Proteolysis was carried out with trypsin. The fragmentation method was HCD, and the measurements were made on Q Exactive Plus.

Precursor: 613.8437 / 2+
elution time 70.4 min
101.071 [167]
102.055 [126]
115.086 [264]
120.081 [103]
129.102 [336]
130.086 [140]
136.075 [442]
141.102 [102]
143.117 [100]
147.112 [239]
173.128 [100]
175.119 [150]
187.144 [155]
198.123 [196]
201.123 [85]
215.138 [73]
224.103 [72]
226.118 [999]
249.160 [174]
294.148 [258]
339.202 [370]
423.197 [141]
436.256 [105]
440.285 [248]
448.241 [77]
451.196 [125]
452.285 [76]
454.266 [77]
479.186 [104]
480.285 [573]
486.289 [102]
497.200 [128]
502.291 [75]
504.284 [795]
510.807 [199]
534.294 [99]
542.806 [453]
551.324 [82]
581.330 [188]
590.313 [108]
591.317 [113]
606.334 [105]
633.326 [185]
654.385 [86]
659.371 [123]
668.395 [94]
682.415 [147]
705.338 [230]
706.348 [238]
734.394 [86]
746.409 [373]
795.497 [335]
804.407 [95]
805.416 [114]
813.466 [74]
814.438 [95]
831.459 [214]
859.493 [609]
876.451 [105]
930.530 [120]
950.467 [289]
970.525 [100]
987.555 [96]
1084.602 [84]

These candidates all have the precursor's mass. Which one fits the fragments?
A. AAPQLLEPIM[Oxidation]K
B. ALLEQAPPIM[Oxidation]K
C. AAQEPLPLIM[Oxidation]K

Answer: A, AAPQLLEPIM[Oxidation]K. Matched b and y ions stand at 9 for A, 3 for B and 4 for C.

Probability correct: 0.99
Ion assignments: Imm-Q (101.071); Imm-E (102.055); a2 (115.086); y1-H2O (129.102); y1-NH3 (130.086); y1 (147.112); y2 (294.148); int. PQL (339.202); y4-CH4SO (440.285); int. PQLL (452.285); y4 (504.284); y9-CH4SO++ (510.807); y9-NH3++ (534.294); y9++ (542.806); int. PQLLE (581.330); y5 (633.326); y6-CH4SO (682.415); y6 (746.409); y7-CH4SO (795.497); y7 (859.493); y8-NH3 (970.525); y8 (987.555); y9 (1084.602)